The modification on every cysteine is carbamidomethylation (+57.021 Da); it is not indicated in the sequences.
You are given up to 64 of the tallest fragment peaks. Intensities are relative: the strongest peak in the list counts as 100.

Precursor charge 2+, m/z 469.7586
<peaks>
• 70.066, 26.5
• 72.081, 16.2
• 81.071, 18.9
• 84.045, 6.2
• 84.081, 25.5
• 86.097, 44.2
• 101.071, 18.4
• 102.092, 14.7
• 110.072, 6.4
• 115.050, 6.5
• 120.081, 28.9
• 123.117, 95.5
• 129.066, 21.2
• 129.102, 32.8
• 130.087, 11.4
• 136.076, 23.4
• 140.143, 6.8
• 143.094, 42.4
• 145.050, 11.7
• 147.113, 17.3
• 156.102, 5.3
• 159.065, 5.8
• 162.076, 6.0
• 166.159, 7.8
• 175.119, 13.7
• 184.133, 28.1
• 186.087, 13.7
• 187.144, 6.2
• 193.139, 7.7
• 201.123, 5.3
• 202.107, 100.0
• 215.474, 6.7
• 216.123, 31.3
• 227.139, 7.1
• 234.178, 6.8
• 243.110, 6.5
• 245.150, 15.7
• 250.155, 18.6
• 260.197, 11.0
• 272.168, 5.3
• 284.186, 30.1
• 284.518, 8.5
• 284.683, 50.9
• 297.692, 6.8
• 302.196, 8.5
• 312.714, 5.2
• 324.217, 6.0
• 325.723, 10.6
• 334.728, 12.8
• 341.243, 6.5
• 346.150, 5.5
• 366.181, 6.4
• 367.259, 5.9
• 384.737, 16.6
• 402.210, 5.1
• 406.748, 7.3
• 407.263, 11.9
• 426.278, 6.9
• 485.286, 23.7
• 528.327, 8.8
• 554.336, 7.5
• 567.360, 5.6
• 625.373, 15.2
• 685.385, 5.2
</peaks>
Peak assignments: 147.11 y1, 260.20 y2, 407.26 y3, 554.34 y4, 625.37 y5, 129.07 b2, 186.09 b3, 129.10 y1-H2O, 130.09 y1-NH3, 101.07 a2, 84.05 imm Q-NH3, 84.08 imm K-NH3, 86.10 imm L/I, 120.08 imm F
What it could be: {"AGGQAFFLK": "near certain"}
Modified residues: none
Theoretical neutral mass: 937.5022 Da
Precursor error: +0.5 ppm
Explained intensity: 25%
Backbone bonds with an ion: 7 of 8
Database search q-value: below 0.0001
Source protein: SH3 domain-containing protein (Esi_0131_0026, D8LEH1)
Location: 106-114
Organism: Ectocarpus siliculosus

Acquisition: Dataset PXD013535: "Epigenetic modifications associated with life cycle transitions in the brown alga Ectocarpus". The sample comes from Ectocarpus siliculosus. Conditions of this sample: strain: Ec32; material: histones from isolated nuclei; extract: acid-extracted histones, SDS-PAGE gel band, protease digest. The enzyme used for digestion was trypsin. Peptides were fragmented with HCD and the spectra were recorded on Q Exactive HF-X.